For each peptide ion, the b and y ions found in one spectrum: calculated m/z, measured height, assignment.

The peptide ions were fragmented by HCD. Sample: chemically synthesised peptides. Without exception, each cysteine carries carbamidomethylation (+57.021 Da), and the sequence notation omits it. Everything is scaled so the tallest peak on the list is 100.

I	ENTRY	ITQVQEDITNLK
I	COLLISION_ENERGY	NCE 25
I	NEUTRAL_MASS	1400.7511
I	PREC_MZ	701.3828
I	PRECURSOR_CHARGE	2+
147.113  16% y1
215.139  34% b2
260.197  15% y2
343.198  63% b3
374.240  19% y3
442.266  44% b4
475.287  40% y4
480.753  6% y8 2+
530.288  5% y9 2+
570.325  13% b5
588.372  16% y5
594.317  61% y10 2+
644.841  50% y11 2+
699.367  6% b6
703.398  35% y6
814.394  6% b7
832.441  56% y7
927.478  5% b8
960.500  100% y8
1028.526  3% b9
1059.568  76% y9
1142.569  3% b10
1187.627  27% y10
1255.653  3% b11
1288.674  6% y11

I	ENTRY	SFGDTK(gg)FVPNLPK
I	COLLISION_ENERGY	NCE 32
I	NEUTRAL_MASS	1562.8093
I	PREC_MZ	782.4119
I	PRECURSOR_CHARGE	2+
147.113  7% y1
235.108  13% b2
244.166  70% y2
292.129  4% b3
357.250  10% y3
407.156  5% b4
471.293  5% y4
508.204  4% b5
528.814  4% y8 2+
568.345  100% y5
579.338  5% y9 2+
636.851  2% y10 2+
665.362  5% y11 2+
667.414  23% y6
738.896  3% y12 2+
750.342  7% b6
814.482  41% y7
897.410  7% b7
996.479  15% b8
1056.620  10% y8
1093.531  2% b9
1157.668  7% y9
1207.574  1% b10
1272.695  2% y10
1320.658  6% b11
1329.716  9% y11

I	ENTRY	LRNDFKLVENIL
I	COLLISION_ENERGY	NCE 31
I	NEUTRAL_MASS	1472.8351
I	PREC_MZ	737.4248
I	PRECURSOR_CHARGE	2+
245.186  17% y2
270.192  10% b2
359.229  7% y3
387.716  7% b6 2+
444.259  20% b7 2+
488.271  7% y4
493.793  17% b8 2+
499.262  50% b4
558.314  57% b9 2+
615.336  83% b10 2+
646.331  40% b5
671.878  100% b11 2+
680.883  13% y11 2+
774.426  47% b6
828.519  3% y7
887.510  43% b7
975.587  7% y8
986.578  53% b8
1115.621  40% b9
1229.664  13% b10

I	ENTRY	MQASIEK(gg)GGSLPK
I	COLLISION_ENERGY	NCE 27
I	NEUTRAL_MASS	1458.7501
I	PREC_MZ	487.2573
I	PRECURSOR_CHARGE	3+
147.113  12% y1
244.166  66% y2
260.106  46% b2
331.143  18% b3
357.250  5% y3
400.735  27% y7 2+
418.175  6% b4
444.282  4% y4
451.724  4% b7 2+
465.256  12% y8 2+
501.303  19% y5
521.798  14% y9 2+
531.260  7% b5
558.325  100% y6
565.314  16% y10 2+
600.833  72% y11 2+
660.302  6% b6
664.862  24% y12 2+
800.462  24% y7
929.505  20% y8
1042.589  4% y9
1129.621  3% y10